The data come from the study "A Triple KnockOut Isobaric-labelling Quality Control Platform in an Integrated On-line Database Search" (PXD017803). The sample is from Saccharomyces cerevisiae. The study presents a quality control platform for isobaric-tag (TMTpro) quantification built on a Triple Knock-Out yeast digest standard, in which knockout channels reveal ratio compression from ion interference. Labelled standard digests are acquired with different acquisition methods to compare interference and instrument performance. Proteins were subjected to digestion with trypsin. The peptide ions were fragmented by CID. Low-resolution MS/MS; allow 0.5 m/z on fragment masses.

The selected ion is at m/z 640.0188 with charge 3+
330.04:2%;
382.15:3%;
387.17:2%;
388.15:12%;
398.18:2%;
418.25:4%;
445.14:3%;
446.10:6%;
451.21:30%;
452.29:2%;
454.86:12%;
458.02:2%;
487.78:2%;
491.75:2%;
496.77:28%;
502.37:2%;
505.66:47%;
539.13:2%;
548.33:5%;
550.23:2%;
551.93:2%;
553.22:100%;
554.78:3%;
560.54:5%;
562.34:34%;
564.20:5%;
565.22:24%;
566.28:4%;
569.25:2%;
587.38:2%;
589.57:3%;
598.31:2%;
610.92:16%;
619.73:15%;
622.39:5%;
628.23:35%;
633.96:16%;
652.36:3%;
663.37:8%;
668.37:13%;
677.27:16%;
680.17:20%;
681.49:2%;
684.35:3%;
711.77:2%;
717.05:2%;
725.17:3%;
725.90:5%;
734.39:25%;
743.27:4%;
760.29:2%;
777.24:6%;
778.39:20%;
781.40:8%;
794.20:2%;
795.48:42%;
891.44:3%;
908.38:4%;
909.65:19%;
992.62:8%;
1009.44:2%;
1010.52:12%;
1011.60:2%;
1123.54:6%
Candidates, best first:
1. [iTRAQ8plex]-LFSEQTLDDNK[iTRAQ8plex] - 0.99
Modified residues: an iTRAQ 8-plex tag on the N-terminus and an iTRAQ 8-plex tag on K11
Formula: C70[13C]14H136N20[15N]2O28
Share of listed intensity explained: 72%
Backbone bonds with an ion: 8 of 10
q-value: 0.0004
Species: Saccharomyces cerevisiae
Precursor neutral mass: 1917.035 Da
Residues the ladder does not order: F2-S3, D9-N10
Labelled peaks: 398.18 y4++; 418.25 b1; 451.21 y1; 452.29 y1 isotope; 454.86 y5++; 505.66 b6++ or y6++; 553.22 b7-H2O++; 562.34 b7++; 565.22 y2 or b2; 569.25 y7++; 610.92 b8-H2O++; 619.73 b8++; 652.36 b3; 663.37 y3-NH3; 668.37 b9-H2O++ or y9-H2O++; 677.27 y9++ or b9++; 680.17 y3; 734.39 b10++; 778.39 y4-NH3; 781.40 b4; 795.48 y4; 908.38 y5; 909.65 b5; 1009.44 y6; 1010.52 b6; 1011.60 b6 isotope; 1123.54 b7